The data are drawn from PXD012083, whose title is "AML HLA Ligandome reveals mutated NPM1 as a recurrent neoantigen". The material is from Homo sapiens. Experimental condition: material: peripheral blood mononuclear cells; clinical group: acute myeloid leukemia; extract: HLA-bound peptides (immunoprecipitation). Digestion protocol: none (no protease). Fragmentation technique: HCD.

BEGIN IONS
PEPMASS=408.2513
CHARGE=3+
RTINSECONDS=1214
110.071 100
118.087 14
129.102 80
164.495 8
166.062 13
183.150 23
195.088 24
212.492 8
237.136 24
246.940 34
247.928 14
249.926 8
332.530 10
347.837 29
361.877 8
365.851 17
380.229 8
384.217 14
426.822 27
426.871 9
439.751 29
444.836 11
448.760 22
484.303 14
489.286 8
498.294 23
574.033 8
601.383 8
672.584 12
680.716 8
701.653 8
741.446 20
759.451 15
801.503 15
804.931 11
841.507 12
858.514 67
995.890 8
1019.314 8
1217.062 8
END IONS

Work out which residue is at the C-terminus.
V, that is, valine.

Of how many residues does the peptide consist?
A total of 12 residues.

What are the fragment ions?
[(110.071, "imm. H"), (858.514, "y9"), (498.294, "y10^2"), (801.503, "y8"), (118.087, "y1"), (841.507, "y9-NH3"), (332.530, "y10^3"), (601.383, "y6"), (489.286, "b10^2")]

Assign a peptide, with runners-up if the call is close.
{"KVHGSLARAGKV": 0.99}